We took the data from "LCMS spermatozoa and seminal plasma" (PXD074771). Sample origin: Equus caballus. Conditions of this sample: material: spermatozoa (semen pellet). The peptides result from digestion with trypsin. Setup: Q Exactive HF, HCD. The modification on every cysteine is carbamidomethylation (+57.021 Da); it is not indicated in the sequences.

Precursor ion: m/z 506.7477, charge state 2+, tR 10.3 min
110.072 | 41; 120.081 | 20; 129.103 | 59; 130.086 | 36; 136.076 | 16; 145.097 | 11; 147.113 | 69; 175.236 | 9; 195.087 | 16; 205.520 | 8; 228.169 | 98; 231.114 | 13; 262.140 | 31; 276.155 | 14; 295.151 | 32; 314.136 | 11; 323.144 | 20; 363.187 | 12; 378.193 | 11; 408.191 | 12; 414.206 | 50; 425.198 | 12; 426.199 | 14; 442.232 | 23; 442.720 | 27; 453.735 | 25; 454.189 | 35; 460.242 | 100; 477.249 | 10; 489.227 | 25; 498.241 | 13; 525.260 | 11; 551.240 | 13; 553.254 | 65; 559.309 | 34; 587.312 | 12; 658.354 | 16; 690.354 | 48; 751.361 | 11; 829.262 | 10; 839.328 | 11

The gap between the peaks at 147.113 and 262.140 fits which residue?
The two peaks differ by 115.027; this matches aspartate (D), residue mass 115.027.

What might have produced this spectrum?
1) GAGHMVPTDK [0.99]

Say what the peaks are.
y(1) 147.113, y(2) 262.140, y(3) 363.187, y(4) 460.242, y(5) 559.309, y(6) 690.354, y(7)^2+ 414.206, y(8)^2+ 442.720, b(4) 323.144, b(5) 454.189, b(6) 553.254, b(8) 751.361, y(1)-18 129.103, y(1)-17 130.086, y(4)-18 442.232, a(4) 295.151, a(6) 525.260, prec-17^2+ 498.241, GH internal 195.087, PTD internal 314.136, GHMV internal 425.198, imm. H 110.072

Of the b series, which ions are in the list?
b4, b5, b6 and b8.